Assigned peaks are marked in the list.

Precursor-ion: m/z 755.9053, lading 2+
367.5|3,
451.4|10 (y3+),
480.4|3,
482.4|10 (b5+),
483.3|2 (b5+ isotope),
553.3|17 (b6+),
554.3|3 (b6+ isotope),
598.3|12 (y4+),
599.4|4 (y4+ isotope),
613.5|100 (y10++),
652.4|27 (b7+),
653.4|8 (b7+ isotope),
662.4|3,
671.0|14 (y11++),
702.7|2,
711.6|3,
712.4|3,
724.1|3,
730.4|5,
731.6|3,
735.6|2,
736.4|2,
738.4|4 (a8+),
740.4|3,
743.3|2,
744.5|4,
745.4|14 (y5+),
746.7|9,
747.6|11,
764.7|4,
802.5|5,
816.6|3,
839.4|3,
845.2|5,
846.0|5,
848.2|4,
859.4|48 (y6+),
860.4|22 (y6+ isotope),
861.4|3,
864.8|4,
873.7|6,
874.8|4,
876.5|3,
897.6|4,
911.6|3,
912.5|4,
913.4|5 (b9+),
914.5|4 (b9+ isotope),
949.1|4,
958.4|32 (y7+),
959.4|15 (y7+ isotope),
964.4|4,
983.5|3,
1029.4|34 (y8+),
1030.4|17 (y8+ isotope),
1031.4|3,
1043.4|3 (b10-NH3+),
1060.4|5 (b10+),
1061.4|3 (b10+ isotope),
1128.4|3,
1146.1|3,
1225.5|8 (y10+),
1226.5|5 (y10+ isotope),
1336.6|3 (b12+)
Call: LGDPVAVNFFYLR
Posterior probability: 99%
Elemental formula: C73H107N17O18; Explained intensity: 75%; Cleavages seen: 9 of 12; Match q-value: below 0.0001; Protein match: Phosphatidylethanolamine-binding protein (BEMITA_LOCUS6507, A0A9P0F164); Organism: Bemisia tabaci; Precursor neutral mass: 1509.796 Da

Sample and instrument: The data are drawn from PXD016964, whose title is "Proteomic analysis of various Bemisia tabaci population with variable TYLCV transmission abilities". The sample material stems from Bemisia tabaci. Recorded for this sample: material: whole adult insects; medium: cotton seedlings. The proteins had been digested by trypsin. Mass spectrometer: LTQ Orbitrap Velos. Fragment tolerance: 0.5 m/z.